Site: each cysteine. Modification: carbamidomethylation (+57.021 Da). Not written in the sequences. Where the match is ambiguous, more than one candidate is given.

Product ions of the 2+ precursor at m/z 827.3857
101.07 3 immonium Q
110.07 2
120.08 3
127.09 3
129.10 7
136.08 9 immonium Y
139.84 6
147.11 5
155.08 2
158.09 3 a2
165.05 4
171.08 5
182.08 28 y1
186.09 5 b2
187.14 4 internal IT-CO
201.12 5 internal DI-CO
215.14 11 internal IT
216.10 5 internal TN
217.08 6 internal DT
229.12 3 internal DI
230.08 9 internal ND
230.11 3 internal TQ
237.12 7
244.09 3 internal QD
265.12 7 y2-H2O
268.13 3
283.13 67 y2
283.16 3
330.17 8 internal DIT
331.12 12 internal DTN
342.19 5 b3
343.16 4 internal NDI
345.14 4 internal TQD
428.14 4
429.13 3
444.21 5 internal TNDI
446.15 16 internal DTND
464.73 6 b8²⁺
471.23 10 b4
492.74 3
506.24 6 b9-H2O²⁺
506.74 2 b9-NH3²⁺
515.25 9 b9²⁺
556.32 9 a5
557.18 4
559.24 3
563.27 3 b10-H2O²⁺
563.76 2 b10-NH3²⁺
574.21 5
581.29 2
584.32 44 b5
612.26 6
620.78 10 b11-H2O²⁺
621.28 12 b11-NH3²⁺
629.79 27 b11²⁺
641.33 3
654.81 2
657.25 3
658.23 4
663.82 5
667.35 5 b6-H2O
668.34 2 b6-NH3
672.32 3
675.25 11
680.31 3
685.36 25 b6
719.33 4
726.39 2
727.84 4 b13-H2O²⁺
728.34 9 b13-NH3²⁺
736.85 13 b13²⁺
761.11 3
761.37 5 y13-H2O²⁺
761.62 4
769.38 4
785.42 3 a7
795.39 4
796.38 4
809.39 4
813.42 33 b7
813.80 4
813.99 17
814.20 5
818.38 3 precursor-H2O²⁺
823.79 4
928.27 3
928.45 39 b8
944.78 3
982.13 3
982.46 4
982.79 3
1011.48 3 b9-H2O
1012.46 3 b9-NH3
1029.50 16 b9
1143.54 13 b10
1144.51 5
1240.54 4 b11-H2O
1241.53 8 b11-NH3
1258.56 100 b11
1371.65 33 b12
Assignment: NAREITQDTNDITY (high, 99%)
PTMs: none; Chemical formula: C68H108N20O28; Matched intensity: 78%; Bonds covered: 12 of 13; Source protein: Tyrosine-protein phosphatase non-receptor type substrate 1 (SIRPA, P78324); Organism: Homo sapiens; Neutral mass: 1652.757 Da; Residues whose order the peaks leave open: N1-A2

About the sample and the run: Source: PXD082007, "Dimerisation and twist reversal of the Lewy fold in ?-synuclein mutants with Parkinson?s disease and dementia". Sample origin: Homo sapiens. Experimental condition: material: brain; extract: sarkosyl-insoluble fraction; method: label-free LC-MS/MS, Q Exactive Plus. Digestion enzyme: trypsin. Fragmentation by HCD.